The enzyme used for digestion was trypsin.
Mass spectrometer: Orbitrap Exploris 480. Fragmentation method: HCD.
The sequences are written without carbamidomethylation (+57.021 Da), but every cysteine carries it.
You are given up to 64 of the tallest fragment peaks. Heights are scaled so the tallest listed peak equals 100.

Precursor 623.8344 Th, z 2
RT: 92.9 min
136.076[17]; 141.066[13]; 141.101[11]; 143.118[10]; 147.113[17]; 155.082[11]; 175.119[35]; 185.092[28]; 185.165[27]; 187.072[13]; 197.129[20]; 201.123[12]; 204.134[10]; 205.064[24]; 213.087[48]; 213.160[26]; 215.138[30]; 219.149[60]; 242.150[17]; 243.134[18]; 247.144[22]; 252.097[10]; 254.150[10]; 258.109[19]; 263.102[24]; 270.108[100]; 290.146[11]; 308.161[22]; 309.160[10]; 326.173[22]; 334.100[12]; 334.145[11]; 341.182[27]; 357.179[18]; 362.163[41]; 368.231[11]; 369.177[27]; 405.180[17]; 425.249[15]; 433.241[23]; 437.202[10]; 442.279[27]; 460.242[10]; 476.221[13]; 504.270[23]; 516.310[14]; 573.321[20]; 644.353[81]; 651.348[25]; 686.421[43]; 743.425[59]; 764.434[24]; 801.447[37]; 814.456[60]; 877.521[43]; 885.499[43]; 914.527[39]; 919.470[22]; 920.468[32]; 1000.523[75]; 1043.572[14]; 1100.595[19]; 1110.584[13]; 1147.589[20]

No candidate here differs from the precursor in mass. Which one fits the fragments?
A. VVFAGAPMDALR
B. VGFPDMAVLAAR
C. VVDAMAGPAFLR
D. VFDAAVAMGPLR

It's D: VFDAAVAMGPLR. Count of matched b and y ions: 2 for A, 2 for B, 2 for C and 10 for D.

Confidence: confident
Fragment ions:
mz,ion
175.119,y1
442.279,y4
573.321,y5
644.353,y6
743.425,y7
814.456,y8
885.499,y9
1000.523,y10
1147.589,y11
247.144,b2
368.231,y3-NH3
425.249,y4-NH3
219.149,a2
242.150,int(AAV)
258.109,int(DAA)
357.179,int(DAAV)
405.180,int(FDAA)
Further peaks fit a co-eluting peptide: M[Oxidation]GELDGLLLDR, charge 2, m/z 624.32; its peaks: b2 205.064, y2 290.146, y4 516.310, y6 686.421, y7 801.447, y8 914.527, y9 1043.572, y10 1100.595